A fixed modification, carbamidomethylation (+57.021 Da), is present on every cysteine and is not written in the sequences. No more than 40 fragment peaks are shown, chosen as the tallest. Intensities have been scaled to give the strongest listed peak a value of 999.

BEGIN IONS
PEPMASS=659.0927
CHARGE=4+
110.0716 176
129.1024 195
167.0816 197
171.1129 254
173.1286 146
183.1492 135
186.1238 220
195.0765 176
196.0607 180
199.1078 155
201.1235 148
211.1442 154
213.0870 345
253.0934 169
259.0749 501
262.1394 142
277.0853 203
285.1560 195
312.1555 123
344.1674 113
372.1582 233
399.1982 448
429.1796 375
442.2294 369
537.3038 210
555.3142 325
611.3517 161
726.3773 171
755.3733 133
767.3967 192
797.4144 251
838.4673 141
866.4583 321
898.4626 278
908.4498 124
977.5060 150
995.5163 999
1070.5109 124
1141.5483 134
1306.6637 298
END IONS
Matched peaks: y2 +DK (262.1394), y3 +H (399.1982), y5 +LV (611.3517), y6 +D (726.3773), y7 +A (797.4144), y8 +T (898.4626), y9 +P (995.5163), y12 +PDV (1306.6637), b2 +EM[Oxidation] (277.0853), y1-18 (129.1024), y9-18 (977.5060), b2-64 (213.0870), b2-18 (259.0749), b3-18 (372.1582), b4-18 (429.1796), b7-18 (755.3733), int LG (171.1129), int LP-28 (183.1492), int PT (199.1078), int LP (211.1442), int HD (253.0934), int GIN (285.1560), int PDV (312.1555), int PTDK (442.2294), int PTDKL (555.3142), imm H (110.0716)
Leading candidate: EM[Oxidation]LGINVPTDKLPDVPTADLVHDK (good)
Mods: oxidation on M2; Formula: C115H189N29O39S; Calculated monoisotopic mass: 2632.3418 Da; Precursor error: -0.0 ppm; Explained intensity: 74%; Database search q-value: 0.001

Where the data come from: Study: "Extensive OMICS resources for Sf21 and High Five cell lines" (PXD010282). The study covers Spodoptera frugiperda and Trichoplusia ni. Experimental condition: strain: Sf21; material: cells; extract: tryptic peptides, high pH reversed-phase prefractionated; method: MaxQuant Andromeda peak list, HCD FTMS. The protease used was trypsin. Where isotope peaks gave a fragment's charge, it was converted to its singly charged m/z.